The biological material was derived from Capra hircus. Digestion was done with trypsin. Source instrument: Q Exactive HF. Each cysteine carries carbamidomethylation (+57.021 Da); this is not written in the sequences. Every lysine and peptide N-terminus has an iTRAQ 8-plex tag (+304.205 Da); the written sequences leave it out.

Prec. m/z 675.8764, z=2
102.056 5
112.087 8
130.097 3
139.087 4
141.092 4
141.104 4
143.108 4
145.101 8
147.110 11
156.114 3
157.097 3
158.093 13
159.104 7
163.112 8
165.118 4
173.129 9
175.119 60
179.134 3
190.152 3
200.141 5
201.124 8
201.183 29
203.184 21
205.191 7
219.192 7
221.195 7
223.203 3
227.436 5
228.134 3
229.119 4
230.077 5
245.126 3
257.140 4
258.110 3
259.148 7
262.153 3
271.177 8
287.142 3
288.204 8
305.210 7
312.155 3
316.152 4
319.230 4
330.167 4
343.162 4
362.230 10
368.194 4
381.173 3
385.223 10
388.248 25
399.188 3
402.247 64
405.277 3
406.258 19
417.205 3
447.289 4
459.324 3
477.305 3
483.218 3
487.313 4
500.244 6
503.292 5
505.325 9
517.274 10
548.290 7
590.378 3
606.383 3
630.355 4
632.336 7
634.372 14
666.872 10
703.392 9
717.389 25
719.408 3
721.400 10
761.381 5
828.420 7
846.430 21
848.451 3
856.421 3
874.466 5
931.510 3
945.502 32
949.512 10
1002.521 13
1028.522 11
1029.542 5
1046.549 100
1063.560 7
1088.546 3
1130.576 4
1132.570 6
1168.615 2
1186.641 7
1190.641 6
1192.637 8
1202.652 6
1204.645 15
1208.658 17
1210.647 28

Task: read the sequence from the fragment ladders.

The neutral mass of the precursor (m/z 675.8764, 2+) is 1349.738 Da.

y ladder (C-terminus first), start = water + proton (19.018):
y1 175.119: +156.101 = R
y2 288.204: +113.085 = L/I
y3 402.247: +114.043 = N
y4 517.274: +115.027 = D
y5 630.355: +113.081 = L/I
y6 717.389: +87.034 = S
y7 846.430: +129.041 = E
y8 945.502: +99.072 = V
MH+ - last y ion: 405.24 = T with the terminal +304.21

b ladder, starting at 1.007 for a proton, read from the N-terminus:
b1 406.258: +405.251 = T with the terminal +304.21
b2 505.325: +99.067 = V
b3 634.372: +129.047 = E
b4 721.400: +87.028 = S
b6 949.512: +228.112 = maybe D + L/I, or E + V, or M + P; order not shown
b7 1063.560: +114.048 = N
Difference between MH+ less water and the last b ion: 269.17 = maybe L/I + R; order not shown

Peptide: TVESIDNLR | calculated mass: 1349.746 Da. The steps do not tell L from I, so the letters chosen there are not shown by the ladders.

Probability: 0.99
Fragment ions:
mz,ion
102.06,imm E
112.09,imm R-NH3
158.09,y1-NH3
173.13,int. SI-CO
175.12,y1
200.14,int. NL-CO
201.12,int. SI
228.13,int. NL
229.12,int. VE
230.08,int. DN
271.18,y2-NH3
288.20,y2
305.21,intact tag
312.16,int. ESI-H2O
316.15,int. VES
330.17,int. ESI
343.16,int. IDN
385.22,y3-NH3
402.25,y3
406.26,b1
487.31,b2-H2O
500.24,y4-NH3
505.33,b2
517.27,y4
606.38,a3
630.36,y5
634.37,b3
666.87,precursor-H2O²⁺
703.39,b4-H2O
717.39,y6
721.40,b4
828.42,y7-H2O
846.43,y7
931.51,b6-H2O
945.50,y8
949.51,b6
1063.56,b7
Apparently also in the isolation window: TALEEQLSR [z=2] - y2 262.15, y4 503.29, b3 590.38, y5 632.34, y6 761.38, y7 874.47